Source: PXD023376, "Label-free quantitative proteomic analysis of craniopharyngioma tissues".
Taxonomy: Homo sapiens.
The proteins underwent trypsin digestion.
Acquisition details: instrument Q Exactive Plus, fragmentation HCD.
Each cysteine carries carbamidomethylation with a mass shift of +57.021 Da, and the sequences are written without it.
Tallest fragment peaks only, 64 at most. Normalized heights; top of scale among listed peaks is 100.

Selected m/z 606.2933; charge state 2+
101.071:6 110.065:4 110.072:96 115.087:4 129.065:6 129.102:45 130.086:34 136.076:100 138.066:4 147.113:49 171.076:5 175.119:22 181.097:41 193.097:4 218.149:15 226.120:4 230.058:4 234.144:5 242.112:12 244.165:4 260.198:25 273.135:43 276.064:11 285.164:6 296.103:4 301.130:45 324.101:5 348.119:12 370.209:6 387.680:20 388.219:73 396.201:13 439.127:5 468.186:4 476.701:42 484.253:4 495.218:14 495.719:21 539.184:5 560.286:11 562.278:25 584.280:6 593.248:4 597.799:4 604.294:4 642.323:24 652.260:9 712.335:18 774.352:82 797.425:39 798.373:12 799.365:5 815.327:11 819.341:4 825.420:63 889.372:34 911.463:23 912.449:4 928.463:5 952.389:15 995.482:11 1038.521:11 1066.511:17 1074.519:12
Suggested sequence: HYLGHNDDIK
Certainty: confident
Mods: none; Chemical formula: C53H78N16O17; Calculated monoisotopic mass: 1210.5731 Da; Precursor mass error: -0.9 ppm; Explained intensity: 44%; Backbone bonds with an ion: 6 of 9; Taxon: Homo sapiens; Precursor neutral mass: 1210.572 Da; Order taken from the database: G4-H5, N6-D8
Ion assignments: 136.08 is immonium Y | 110.07 is immonium H | 147.11 is y(1) | 129.10 is y(1)-H2O | 301.13 is b(2) | 273.14 is a(2) | 476.70 is b(8)(2+) | 130.09 is y(1)-NH3 | 260.20 is y(2) | 911.46 is y(8) | 952.39 is b(8) | 396.20 is b(3)-H2O | 798.37 is y(7) | 1074.52 is y(9) | 604.29 is y(5) | 468.19 is b(8)-NH3(2+)